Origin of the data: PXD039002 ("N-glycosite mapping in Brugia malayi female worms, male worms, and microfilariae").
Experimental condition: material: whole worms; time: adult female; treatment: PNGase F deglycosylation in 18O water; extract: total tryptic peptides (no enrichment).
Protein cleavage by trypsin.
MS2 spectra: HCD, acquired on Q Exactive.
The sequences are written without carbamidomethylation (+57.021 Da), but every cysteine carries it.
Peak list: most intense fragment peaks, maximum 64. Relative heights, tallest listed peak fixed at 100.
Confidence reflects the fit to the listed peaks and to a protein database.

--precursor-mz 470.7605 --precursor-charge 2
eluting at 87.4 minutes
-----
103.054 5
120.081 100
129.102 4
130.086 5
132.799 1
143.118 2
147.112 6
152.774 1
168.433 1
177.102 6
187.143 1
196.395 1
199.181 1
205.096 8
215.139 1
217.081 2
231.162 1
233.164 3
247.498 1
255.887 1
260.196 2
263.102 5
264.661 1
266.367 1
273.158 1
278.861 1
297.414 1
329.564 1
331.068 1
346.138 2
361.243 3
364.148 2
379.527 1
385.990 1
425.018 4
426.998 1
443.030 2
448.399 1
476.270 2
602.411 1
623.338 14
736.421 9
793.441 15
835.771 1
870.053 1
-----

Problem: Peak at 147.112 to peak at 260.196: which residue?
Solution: It works out to 113.084, which fits leucine or isoleucine (L/I) (residue mass 113.084).

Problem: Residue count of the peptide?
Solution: 8 residues.

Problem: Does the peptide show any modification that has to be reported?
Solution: No reportable modification.

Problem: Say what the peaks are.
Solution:
- y1, 147.112
- y2, 260.196
- y3, 361.243
- y4, 476.270
- y5, 623.338
- y6, 736.421
- y7, 793.441
- b2, 205.096
- y1-H2O, 129.102
- y1-NH3, 130.086
- a2, 177.102
- TI-CO internal, 187.143
- TI internal, 215.139
- DT internal, 217.081
- FD internal, 263.102
- FDT-H2O internal, 346.138
- FDT internal, 364.148
- Imm-F, 120.081

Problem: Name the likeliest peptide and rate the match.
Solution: FGLFDTIK
Estimated confidence: 0.99

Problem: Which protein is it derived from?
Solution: ADP/ATP translocase (Bm5459, A0A0I9N461), residues 210 to 217.

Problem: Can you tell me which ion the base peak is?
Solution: For m/z 120.081, the assignment is Imm-F: the immonium ion of phenylalanine.

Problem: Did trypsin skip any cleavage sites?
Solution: No site was missed.

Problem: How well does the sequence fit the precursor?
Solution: Since the calculated m/z is 470.7606, the error works out to -0.1 ppm.